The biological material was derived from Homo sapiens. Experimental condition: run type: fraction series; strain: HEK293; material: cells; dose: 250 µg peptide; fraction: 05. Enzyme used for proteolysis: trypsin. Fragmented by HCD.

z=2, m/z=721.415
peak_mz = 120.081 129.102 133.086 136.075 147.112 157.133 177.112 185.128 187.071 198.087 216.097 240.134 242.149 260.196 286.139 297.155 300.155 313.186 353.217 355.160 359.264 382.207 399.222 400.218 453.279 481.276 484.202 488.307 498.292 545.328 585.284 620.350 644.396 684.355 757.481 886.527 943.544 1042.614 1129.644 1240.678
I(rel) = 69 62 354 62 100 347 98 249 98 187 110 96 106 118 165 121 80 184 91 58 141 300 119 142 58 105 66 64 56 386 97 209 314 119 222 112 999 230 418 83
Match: ALQSVGQ(+0.98)IVGEVLK
Confidence: confident
Elemental formula: C64H112N16O21
Matched intensity: 81%
Source protein: 26S proteasome regulatory subunit 10B (PSMC6, P62333)
Location: 49-62
Species: Homo sapiens
Measured neutral mass: 1440.815 Da
Stretches of unproven order: A1-L2
Fragment matches:
- y1-H2O+, 129.10
- y1+, 147.11
- a2+, 157.13
- b2+, 185.13
- int GQ(+0.98), 187.07
- int QS-H2O, 198.09
- int QS, 216.10
- int LQ, 242.15
- y2+, 260.20
- int VGQ(+0.98), 286.14
- int GQ(+0.98)I, 300.16
- b3+, 313.19
- y3+, 359.26
- b4-H2O+, 382.21
- int VGQ(+0.98)I, 399.22
- b4+, 400.22
- b5-H2O+, 481.28
- y4+, 488.31
- y5+, 545.33
- y12-H2O++, 620.35
- y6+, 644.40
- y7+, 757.48
- y8+, 886.53
- y9+, 943.54
- y10+, 1042.61
- y11+, 1129.64
- y12-NH3+, 1240.68